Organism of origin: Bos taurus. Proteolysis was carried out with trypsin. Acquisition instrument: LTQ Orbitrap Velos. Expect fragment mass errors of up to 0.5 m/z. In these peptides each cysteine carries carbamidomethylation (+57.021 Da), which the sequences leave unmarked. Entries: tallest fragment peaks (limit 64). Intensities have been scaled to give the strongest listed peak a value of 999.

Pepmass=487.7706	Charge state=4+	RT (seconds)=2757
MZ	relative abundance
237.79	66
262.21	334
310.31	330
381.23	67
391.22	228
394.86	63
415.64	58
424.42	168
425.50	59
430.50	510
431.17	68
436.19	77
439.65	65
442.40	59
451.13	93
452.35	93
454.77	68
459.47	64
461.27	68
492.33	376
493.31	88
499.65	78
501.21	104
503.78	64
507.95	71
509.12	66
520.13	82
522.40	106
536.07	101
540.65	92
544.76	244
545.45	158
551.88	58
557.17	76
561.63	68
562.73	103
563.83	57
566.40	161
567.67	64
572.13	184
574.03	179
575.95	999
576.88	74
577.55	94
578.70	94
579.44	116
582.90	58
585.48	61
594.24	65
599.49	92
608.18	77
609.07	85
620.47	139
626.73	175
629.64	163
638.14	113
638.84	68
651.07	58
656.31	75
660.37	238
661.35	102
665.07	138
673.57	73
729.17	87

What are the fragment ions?
y2	262.21
y3 or b3	391.22
y7++ or y11-H2O+++	424.42
y11+++ or b8++	430.50
y4	492.33
y4 isotope	493.31
y14+++ or b14+++	520.13
b11-H2O++	599.49
y5	620.47
b6	660.37
b6 isotope	661.35
b12++	665.07
b13++	729.17

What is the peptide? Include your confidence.
AYRPGDTVKLNLKTESR
Confidence: almost certain, 99%
Could also be: none found

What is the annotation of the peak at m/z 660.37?
Ion: b6. m/z: 660.37. Corresponds to the first 6 residues (AYRPGD), charge 1+.

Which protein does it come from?
Complement C4 (C4, P01030), residues 578 to 594 (other genes whose proteins hold it: 1).

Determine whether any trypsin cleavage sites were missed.
The count is 2, after K9 and K13.

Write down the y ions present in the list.
y2, y4 and y5.